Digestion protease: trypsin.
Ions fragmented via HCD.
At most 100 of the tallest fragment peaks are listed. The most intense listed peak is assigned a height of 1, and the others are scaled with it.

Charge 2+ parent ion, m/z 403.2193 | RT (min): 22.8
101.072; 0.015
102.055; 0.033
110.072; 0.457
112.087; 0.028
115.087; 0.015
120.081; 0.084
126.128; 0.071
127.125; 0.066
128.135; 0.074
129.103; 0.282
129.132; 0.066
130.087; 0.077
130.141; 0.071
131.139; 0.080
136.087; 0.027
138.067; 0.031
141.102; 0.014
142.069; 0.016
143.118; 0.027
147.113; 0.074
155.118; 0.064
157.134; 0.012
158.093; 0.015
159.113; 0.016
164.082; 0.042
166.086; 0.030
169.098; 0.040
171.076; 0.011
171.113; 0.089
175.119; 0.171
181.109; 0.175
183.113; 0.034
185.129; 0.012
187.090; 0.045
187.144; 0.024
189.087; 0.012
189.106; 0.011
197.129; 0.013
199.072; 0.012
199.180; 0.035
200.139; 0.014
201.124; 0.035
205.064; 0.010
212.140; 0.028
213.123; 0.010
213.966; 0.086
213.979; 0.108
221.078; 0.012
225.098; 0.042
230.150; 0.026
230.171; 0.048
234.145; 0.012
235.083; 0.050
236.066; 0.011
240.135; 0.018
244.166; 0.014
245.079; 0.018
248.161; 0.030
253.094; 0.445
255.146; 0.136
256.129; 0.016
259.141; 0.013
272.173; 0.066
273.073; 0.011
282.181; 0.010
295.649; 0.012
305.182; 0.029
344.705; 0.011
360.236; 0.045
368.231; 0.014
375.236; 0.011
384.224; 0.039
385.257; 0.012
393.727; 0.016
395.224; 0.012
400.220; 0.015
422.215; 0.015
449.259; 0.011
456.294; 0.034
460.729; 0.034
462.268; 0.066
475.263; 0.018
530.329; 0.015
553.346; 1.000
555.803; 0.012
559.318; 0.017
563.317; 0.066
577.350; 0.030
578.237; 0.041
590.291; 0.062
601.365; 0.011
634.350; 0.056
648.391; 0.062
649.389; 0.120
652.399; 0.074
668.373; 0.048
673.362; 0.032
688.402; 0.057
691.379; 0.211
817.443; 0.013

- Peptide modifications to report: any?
  None.

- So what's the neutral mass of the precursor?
  804.424 Da [(m/z − 1.00728) × 2].

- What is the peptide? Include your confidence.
  HDPALPR, 99%

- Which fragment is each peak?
  110.07: imm H | 112.09: imm R-NH3 | 141.10: PA-CO internal | 157.13: AL-CO internal | 158.09: y1-NH3 | 169.10: PA internal | 175.12: y1 | 185.13: AL internal | 225.10: a2 | 235.08: b2-H2O | 253.09: b2 | 255.15: y2-NH3 | 272.17: y2 | 282.18: PAL internal | 368.23: y3-NH3 | 385.26: y3 | 456.29: y4 | 553.35: y5 | 668.37: y6
Looks chimeric with: LGATSVTR [z=2] - 171.11: b2 | 375.24: y3 | 462.27: y4 | 563.32: y5 | 634.35: y6 | 691.38: y7